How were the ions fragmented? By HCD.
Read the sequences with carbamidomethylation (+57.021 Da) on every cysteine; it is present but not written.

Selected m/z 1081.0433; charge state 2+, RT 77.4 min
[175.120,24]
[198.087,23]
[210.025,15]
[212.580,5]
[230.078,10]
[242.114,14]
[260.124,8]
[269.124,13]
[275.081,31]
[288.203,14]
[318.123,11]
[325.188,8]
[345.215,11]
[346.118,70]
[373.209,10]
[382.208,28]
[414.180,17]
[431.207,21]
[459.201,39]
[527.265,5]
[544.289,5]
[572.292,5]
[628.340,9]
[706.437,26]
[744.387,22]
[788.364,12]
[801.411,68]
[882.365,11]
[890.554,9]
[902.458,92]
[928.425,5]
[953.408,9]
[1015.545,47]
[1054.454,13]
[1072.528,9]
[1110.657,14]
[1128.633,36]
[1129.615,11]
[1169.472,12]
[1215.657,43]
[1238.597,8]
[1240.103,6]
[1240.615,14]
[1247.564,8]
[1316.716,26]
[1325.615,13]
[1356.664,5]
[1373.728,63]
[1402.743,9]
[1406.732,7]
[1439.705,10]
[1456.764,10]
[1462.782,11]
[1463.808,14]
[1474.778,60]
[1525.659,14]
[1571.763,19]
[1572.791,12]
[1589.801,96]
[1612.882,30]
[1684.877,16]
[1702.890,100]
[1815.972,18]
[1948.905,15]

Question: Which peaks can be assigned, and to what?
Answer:
175.120,y1 +R
288.203,y2 +I
744.387,y6
801.411,y7 +G
902.458,y8 +T
1015.545,y9 +I
1128.633,y10 +L
1215.657,y11 +S
1316.716,y12 +T
1373.728,y13 +G
1474.778,y14 +T
1589.801,y15 +D
1702.890,y16 +L
1815.972,y17 +I
275.081,b2 +[Carbamyl]-CA
346.118,b3 +A
459.201,b4 +I
572.292,b5 +L
788.364,b7 +DT
1456.764,y14-18
1572.791,y15-17
1684.877,y16-18
928.425,b9-18
318.123,a3
431.207,a4
544.289,a5
1072.528,prec-17^2+
242.114,internal-TGT-18
260.124,internal-TGT

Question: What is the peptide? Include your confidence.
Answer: [Carbamyl]-CAAILDTGTSLITGPTEEIR (near certain)

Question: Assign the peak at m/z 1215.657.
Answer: It is y11 at m/z 1215.657: the last 11 residues (SLITGPTEEIR), charge 1+.

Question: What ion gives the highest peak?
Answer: m/z 1702.890: y16, the last 16 residues (LDTGTSLITGPTEEIR), charge 1+.

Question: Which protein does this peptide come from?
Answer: Napsin-A (NAPSA, O96009), residues 278 to 297.

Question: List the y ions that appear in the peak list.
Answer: y1, y2, y6, y7, y8, y9, y10, y11, y12, y13, y14, y15, y16 and y17.